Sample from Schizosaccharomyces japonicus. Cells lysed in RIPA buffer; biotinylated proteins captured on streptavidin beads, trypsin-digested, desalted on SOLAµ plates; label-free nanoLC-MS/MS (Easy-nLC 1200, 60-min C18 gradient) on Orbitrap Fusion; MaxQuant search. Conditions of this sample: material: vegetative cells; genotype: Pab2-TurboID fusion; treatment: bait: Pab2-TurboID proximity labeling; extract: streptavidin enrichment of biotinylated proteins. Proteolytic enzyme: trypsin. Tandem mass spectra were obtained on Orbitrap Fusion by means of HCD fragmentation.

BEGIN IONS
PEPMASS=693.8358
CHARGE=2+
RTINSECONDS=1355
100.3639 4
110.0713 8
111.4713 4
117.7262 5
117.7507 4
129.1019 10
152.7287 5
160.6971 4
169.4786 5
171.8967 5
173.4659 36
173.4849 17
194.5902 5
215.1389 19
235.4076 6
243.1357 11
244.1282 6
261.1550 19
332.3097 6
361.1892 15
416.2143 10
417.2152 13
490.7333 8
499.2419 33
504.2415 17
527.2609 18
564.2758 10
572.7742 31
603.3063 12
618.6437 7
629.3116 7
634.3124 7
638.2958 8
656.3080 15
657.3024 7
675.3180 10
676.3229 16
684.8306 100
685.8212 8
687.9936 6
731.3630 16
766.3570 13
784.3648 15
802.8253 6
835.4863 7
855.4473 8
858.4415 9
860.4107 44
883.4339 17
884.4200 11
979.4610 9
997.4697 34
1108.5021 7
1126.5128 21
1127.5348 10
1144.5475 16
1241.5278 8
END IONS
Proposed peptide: ELFHEQVNENK
Conf.: 99%
Monoisotopic mass: 1385.6575 Da
Cleavages seen: 8 of 10
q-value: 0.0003
Measured neutral mass: 1385.657 Da
Fragment ions: 684.8306 precursor-18(2+); 860.4107 y7; 997.4697 b8; 499.2419 b8(2+); 572.7742 y9(2+); 1126.5128 b9; 261.1550 y2; 215.1389 a2; 527.2609 b4; 883.4339 b7; 504.2415 y4; 1144.5475 y9; 731.3630 y6; 784.3648 b6; 656.3080 b5; 766.3570 b6-18; 603.3063 y5; 243.1357 b2; 129.1019 y1-18; 979.4610 b8-18; 110.0713 immonium H; 490.7333 b8-17(2+); 638.2958 b5-18; 1108.5021 b9-18; 629.3116 y10(2+); 244.1282 y2-17